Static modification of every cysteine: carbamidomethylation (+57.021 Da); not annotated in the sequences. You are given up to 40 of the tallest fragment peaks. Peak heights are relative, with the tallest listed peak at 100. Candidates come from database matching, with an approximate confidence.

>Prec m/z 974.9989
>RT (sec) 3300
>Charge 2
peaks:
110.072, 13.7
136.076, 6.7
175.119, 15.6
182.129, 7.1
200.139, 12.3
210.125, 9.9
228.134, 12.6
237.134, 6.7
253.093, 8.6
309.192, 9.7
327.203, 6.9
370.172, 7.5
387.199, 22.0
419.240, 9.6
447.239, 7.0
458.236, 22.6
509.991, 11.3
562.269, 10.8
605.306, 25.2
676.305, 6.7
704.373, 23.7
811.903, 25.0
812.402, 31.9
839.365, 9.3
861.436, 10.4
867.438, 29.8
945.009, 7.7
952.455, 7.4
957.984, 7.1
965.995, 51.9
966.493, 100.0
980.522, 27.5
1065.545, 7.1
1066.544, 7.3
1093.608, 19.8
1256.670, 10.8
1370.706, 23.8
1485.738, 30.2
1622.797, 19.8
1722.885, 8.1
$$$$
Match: QVVHDNYLLYVFAPDR, probability 99%
Modifications: none
Explained intensity: 91%
Cleavages seen: 13 of 15
Protein's organism: Homo sapiens
Residues the ladder does not order: Q1-V2, P14-D15
Marked peaks: 966.493 is p-NH3^2+ | 965.995 is p-H2O^2+ | 812.402 is y13^2+ isotope | 1485.738 is y12 | 867.438 is y7 | 980.522 is y8 | 605.306 is y5 | 811.903 is y13^2+ | 1370.706 is y11 | 704.373 is y6 | 458.236 is y4 | 387.199 is y3 | 1622.797 is y13 | 1093.608 is y9 | 175.119 is y1 | 110.072 is immonium H | 228.134 is b2 | 200.139 is a2 | 1256.670 is y10 | 861.436 is y14^2+ | 210.125 is b2-H2O | 309.192 is b3-H2O | 839.365 is b7-NH3 | 253.093 is int(HD) | 370.172 is y3-NH3 | 952.455 is b8-NH3 | 1066.544 is b9-NH3 isotope | 1065.545 is b9-NH3 | 447.239 is b4-NH3 | 327.203 is b3 | 136.076 is immonium Y | 676.305 is b6-NH3 | 237.134 is int(VH)

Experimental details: In terms of species, the sample is from Homo sapiens. The fragments were produced by HCD.